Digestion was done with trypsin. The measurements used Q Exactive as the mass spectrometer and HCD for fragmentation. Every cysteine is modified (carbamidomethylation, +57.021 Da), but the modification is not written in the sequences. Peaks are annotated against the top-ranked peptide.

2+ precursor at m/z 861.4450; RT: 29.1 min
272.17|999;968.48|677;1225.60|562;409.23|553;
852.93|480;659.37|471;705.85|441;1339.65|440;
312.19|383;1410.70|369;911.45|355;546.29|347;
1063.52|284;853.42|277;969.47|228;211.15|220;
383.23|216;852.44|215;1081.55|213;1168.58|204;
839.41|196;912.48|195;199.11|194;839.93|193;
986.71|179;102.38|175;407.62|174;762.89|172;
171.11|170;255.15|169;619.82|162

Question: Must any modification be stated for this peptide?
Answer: Nope.

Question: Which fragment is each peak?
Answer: 272.17 (y2 +PR), 409.23 (y3 +H), 546.29 (y4 +H), 659.37 (y5 +I), 911.45 (y7 +HD), 968.48 (y8 +G), 1081.55 (y9 +L), 1168.58 (y10 +S), 1225.60 (y11 +G), 1339.65 (y12 +N), 1410.70 (y13 +A), 705.85 (y13(2+)), 199.11 (b2 +TP), 312.19 (b3 +I), 383.23 (b4 +A), 1063.52 (b11), 255.15 (y2-NH3), 171.11 (a2), 852.44 (precursor-H2O(2+)), 852.93 (precursor-NH3(2+))

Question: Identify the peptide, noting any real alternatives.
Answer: TPIANGSLGHDIHHPR
Estimated probability: 99%
Runners-up: nothing close

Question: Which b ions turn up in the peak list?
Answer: b2, b3, b4 and b11.